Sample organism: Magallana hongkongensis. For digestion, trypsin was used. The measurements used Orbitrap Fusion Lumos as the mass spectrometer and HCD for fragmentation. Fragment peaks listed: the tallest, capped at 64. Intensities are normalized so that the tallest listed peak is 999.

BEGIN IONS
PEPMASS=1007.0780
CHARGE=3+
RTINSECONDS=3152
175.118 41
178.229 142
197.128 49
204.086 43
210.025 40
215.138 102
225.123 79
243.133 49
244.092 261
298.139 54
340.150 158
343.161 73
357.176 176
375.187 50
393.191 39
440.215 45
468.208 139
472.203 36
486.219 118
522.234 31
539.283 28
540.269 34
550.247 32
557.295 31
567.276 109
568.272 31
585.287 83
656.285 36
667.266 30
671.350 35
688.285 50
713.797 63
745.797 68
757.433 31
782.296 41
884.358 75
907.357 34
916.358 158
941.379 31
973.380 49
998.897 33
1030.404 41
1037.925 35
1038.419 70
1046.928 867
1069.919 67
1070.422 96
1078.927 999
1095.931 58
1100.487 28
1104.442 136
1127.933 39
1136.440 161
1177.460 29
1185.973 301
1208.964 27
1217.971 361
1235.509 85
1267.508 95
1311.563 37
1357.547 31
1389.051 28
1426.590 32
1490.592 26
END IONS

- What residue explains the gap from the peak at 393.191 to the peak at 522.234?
  gap=129.043; residue=glutamate (E); residue mass=129.043

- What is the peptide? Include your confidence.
  * ELDQVYDPNNPEDDM[Oxidation]EERYEEMSR | confident

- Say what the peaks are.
  175.118 [y(1)] | 215.138 [a(2)] | 225.123 [b(2)-H2O] | 243.133 [b(2)] | 244.092 [internal DQ] | 340.150 [b(3)-H2O] | 343.161 [internal DQV] | 357.176 [internal LDQ] | 393.191 [y(3)] | 468.208 [b(4)-H2O] | 486.219 [b(4)] | 522.234 [y(4)] | 550.247 [y(8)^2] | 557.295 [a(5)] | 567.276 [b(5)-H2O] | 585.287 [b(5)] | 656.285 [y(10)-CH4SO^2] | 667.266 [internal PNNPED] | 688.285 [y(10)^2] | 713.797 [y(11)-CH4SO^2] | 745.797 [y(11)^2] | 884.358 [y(14)-CH4SO^2] | 907.357 [y(14)-H2O^2] | 916.358 [y(14)^2] | 941.379 [y(15)-CH4SO^2] | 973.380 [y(15)^2] | 1030.404 [y(16)^2] | 1046.928 [y(17)-CH4SO^2] | 1069.919 [y(17)-H2O^2] | 1070.422 [y(17)-NH3^2] | 1078.927 [y(17)^2] | 1104.442 [y(18)-CH4SO^2] | 1127.933 [y(18)-NH3^2] | 1136.440 [y(18)^2] | 1185.973 [y(19)-CH4SO^2] | 1208.964 [y(19)-H2O^2] | 1217.971 [y(19)^2] | 1235.509 [y(20)-CH4SO^2] | 1267.508 [y(20)^2] | 1311.563 [y(10)-CH4SO] | 1357.547 [y(10)-H2O] | 1389.051 [y(22)^2] | 1426.590 [y(11)-CH4SO] | 1490.592 [y(11)]